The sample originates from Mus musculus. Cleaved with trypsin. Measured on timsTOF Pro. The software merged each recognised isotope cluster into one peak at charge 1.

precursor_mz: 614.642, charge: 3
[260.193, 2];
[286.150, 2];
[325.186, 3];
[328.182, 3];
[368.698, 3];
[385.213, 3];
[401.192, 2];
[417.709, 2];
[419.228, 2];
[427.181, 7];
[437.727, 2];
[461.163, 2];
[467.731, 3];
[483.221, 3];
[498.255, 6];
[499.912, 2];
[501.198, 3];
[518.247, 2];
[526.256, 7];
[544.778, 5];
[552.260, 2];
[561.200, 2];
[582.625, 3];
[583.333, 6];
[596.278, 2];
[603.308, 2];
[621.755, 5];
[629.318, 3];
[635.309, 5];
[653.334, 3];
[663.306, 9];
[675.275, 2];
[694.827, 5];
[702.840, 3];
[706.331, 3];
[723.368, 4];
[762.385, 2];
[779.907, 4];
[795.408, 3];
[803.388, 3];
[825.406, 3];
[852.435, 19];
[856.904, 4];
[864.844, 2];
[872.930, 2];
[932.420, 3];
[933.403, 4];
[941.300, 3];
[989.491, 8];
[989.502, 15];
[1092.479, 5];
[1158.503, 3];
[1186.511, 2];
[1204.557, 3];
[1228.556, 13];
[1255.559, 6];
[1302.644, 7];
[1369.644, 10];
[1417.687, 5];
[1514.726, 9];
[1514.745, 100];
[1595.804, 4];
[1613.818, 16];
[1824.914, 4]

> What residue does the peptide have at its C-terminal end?
Lysine [K].

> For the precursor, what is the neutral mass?
First m/z − 1.00728, then × 3: 1840.904 Da.

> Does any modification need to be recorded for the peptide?
No modifications to list.

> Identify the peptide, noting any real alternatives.
IDVPDVDVHGPDWHLK 99%

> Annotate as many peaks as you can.
y13+ = 1514.745, y7+ = 852.435, y14+ = 1613.818, int. PDVDVH = 663.306, y8+ = 989.491, y11+ = 1302.644, int. DVPD = 427.181, y4+ = 583.333, y9++ = 544.778, y12+ = 1417.687, y14-H2O+ = 1595.804, y6+ = 795.408, b3+ = 328.182, y7-H2O++ = 417.709, y2+ = 260.193

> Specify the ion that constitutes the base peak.
The ion y13+ gives the peak at m/z 1514.745; it corresponds to the last 13 residues (PDVDVHGPDWHLK), charge 1+.

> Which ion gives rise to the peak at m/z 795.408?
The ion y6+ gives the peak at m/z 795.408; it corresponds to the last 6 residues (PDWHLK), charge 1+.

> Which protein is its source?
AHNAK nucleoprotein (Ahnak, E9Q616), residues 2608 to 2623.

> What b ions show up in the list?
b3.